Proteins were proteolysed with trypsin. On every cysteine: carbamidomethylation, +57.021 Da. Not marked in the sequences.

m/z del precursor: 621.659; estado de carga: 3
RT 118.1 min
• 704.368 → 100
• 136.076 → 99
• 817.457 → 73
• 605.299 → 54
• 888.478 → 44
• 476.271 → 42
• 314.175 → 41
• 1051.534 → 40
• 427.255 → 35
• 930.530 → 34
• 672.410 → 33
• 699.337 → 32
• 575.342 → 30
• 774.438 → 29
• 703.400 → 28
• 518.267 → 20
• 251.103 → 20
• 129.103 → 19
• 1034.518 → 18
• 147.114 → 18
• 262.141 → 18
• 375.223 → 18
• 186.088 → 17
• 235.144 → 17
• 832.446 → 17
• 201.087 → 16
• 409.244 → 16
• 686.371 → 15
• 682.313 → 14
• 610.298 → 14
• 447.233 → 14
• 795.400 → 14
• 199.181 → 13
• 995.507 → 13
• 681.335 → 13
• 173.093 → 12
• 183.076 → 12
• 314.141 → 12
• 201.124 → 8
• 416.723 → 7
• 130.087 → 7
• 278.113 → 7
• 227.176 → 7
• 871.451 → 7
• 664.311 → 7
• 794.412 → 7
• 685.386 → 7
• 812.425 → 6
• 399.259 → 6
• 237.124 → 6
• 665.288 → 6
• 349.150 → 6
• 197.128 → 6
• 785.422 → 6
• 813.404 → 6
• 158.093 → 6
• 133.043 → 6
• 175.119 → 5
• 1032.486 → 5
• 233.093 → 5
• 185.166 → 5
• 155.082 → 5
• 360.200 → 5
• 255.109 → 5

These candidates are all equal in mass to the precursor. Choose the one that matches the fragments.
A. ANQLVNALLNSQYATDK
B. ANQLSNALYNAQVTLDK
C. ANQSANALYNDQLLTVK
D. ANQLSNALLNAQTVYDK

B
Matched b and y ions: 4 for A, 13 for B, 4 for C and 7 for D.

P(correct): 99%
Matched peaks:
- 147.114: y1 +K
- 262.141: y2 +D
- 375.223: y3 +L
- 476.271: y4 +T
- 575.342: y5 +V
- 703.400: y6 +Q
- 774.438: y7 +A
- 888.478: y8 +N
- 1051.534: y9 +Y
- 186.088: b2 +AN
- 314.141: b3 +Q
- 699.337: b7
- 812.425: b8 +L
- 129.103: y1-H2O
- 130.087: y1-NH3
- 685.386: y6-H2O
- 686.371: y6-NH3
- 871.451: y8-NH3
- 1034.518: y9-NH3
- 610.298: b6-H2O
- 681.335: b7-H2O
- 682.313: b7-NH3
- 794.412: b8-H2O
- 795.400: b8-NH3
- 158.093: a2
- 201.124: int(LS)
- 278.113: int(YN)
- 349.150: int(YNA)
- 136.076: immonium Y
Apparently also in the isolation window: EALLIVSASGGAR, charge 2, m/z 622.35; its peaks: y1 175.119, b2 201.087, y4 360.200, b4 427.255, y5 447.233, y6 518.267, y7 605.299, y8 704.368, y9 817.457, y10 930.530